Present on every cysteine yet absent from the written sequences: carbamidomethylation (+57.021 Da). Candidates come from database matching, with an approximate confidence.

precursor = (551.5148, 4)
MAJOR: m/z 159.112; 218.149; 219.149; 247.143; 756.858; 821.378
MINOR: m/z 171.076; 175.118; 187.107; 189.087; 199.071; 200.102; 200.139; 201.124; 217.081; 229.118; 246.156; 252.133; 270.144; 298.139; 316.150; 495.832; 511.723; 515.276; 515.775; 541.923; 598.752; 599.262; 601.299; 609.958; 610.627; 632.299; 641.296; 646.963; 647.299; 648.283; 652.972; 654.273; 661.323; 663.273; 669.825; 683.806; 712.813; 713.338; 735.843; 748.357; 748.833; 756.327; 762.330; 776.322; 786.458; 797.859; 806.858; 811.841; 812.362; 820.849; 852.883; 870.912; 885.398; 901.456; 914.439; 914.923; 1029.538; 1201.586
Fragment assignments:
m/z 218.149: y2
m/z 159.112: y3^2
m/z 786.458: y7
m/z 1029.538: y9
m/z 515.276: y9^2
m/z 1201.586: y11
m/z 601.299: y11^2
m/z 669.825: y12^2
m/z 713.338: y13^2
m/z 756.858: y14^2
m/z 821.378: y15^2
m/z 870.912: y16^2
m/z 914.439: y17^2
m/z 609.958: y17^3
m/z 652.972: y18^3
m/z 247.143: b2
m/z 200.139: y2-18
m/z 201.124: y2-17
m/z 661.323: y12-17^2
m/z 219.149: a2
m/z 187.107: int SV
m/z 189.087: int ES-28
m/z 199.071: int ES-18
m/z 217.081: int ES
m/z 229.118: int VE
m/z 298.139: int VES-18
m/z 316.150: int VES
m/z 515.775: y9^2 isotope
Leading candidate: FVESVESSHGDQDRQNAVAK
Confidence in the match: secure
Next best: n/a
Elemental formula: C91H143N29O35
Monoisotopic mass: 2202.0301 Da
Precursor error: -0.0 ppm
Explained intensity: 68%
Bond coverage: 12 of 19
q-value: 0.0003
Precursor neutral mass: 2202.030 Da
Order not fixed by the main ion series: F1-V2, G10-D11, Q12-D13, R14-A17, A19-K20

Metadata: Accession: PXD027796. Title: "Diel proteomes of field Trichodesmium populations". Sample details: organism: Trichodesmium; material: colonies of mixed morphology; setting: open ocean surface, subtropical Atlantic; extract: SDS protein extract, tryptic digest. Digestion: trypsin. Instrument used: Q Exactive HF.